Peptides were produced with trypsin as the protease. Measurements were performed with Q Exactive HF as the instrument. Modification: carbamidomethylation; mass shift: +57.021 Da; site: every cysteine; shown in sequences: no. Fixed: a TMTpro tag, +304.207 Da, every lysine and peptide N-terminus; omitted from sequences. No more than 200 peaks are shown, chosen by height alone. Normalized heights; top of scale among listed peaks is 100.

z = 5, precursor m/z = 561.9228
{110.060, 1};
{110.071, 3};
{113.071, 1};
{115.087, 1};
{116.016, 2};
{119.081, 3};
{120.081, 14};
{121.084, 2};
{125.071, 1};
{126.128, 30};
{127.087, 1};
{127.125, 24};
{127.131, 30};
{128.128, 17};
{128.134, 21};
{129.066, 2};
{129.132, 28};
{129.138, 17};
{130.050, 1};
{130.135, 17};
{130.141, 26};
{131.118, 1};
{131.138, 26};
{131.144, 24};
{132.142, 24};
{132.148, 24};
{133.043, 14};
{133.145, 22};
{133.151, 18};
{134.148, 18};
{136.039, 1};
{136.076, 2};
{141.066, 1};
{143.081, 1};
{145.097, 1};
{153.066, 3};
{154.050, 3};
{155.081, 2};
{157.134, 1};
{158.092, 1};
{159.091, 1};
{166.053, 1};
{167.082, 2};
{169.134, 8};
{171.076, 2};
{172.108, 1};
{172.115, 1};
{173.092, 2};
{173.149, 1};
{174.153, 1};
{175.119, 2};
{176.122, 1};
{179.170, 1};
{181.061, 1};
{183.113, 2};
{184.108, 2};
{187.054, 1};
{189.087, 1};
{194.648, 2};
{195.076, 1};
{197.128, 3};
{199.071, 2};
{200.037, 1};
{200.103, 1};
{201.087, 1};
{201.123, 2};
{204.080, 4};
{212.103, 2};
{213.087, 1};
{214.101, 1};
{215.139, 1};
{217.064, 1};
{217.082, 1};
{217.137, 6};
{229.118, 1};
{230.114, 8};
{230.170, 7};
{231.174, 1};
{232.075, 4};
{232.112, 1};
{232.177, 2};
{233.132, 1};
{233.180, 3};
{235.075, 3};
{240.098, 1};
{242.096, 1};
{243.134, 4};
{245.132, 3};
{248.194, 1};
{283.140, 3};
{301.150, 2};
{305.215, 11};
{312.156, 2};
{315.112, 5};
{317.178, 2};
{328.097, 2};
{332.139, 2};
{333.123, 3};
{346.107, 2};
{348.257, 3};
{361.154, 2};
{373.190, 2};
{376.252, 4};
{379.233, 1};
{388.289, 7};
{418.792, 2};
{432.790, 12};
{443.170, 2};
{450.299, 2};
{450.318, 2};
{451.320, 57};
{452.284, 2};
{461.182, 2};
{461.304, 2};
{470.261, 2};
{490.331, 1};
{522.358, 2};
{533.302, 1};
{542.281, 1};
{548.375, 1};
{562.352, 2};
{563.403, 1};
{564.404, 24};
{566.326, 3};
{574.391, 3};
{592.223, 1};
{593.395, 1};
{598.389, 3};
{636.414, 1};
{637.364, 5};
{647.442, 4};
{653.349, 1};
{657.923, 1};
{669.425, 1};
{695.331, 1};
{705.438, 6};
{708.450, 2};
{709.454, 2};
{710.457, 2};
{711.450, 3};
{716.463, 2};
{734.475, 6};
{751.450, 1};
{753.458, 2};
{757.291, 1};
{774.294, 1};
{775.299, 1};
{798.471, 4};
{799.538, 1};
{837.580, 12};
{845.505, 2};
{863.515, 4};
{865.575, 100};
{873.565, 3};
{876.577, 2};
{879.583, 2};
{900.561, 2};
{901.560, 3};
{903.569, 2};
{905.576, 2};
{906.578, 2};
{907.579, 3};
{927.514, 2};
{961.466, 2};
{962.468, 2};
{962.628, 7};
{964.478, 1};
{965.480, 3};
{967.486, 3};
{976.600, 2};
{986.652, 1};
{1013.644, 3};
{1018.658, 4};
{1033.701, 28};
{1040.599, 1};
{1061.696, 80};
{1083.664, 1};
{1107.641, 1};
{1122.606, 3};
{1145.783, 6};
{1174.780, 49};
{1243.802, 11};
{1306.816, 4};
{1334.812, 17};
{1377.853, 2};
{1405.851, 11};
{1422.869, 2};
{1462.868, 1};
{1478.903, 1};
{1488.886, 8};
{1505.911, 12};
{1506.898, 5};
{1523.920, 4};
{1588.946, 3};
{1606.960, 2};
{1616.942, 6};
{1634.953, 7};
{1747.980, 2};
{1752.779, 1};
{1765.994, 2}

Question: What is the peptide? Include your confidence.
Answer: AGKPVICATQMLESM(ox)IK (99%)

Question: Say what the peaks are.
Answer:
  865.575 b3
  1061.696 b5
  451.320 y1
  1174.780 b6
  126.128 reporter ion
  127.131 reporter ion
  1033.701 a5
  129.132 reporter ion
  130.141 reporter ion
  131.138 reporter ion
  132.142 reporter ion
  127.125 reporter ion
  131.144 reporter ion
  132.148 reporter ion
  564.404 y2
  133.145 reporter ion
  128.134 reporter ion
  134.148 reporter ion
  133.151 reporter ion
  129.138 reporter ion
  130.135 reporter ion
  1334.812 b7
  128.128 reporter ion
  133.043 imm C(cam)
  837.580 a3
  305.215 intact tag
  1405.851 b8
  230.114 int(TQ)
  1488.886 b9-H2O
  169.134 int(PV-CO)
  1634.953 b10
  962.628 b4
  1616.942 b10-H2O
  734.475 y4-CH4SO
  217.137 int(ML-CO)
  315.112 int(CAT-H2O)
  863.515 y5-CH4SO
  798.471 y4
  376.252 b1
  647.442 y3-CH4SO
  232.075 int(CA)
  1306.816 a7
  204.080 int(CA-CO)
  243.134 int(LE)
  333.123 int(CAT)
  197.128 int(PV)
  283.140 int(ATQ-H2O)
  348.257 a1
  235.075 int(SM(ox))
  245.132 int(ML)
  976.600 y6-CH4SO
  361.154 int(TQM)
  1765.994 b11
  155.081 int(AT-H2O)
  927.514 y5
  173.092 int(AT)
  1377.853 a8
  212.103 int(TQ-H2O)
  461.182 int(CATQ)
  301.150 int(ATQ)
  1747.980 b11-H2O
  1606.960 a10
  199.071 int(ES-H2O)
  373.190 int(VIC)
  215.139 int(LE-CO)
  1107.641 y7-CH4SO
  1040.599 y6
  490.331 int(GK)
  145.097 int(AT-CO)
  217.064 int(SM(ox)-H2O)
  217.082 int(ES)
  189.087 int(ES-CO)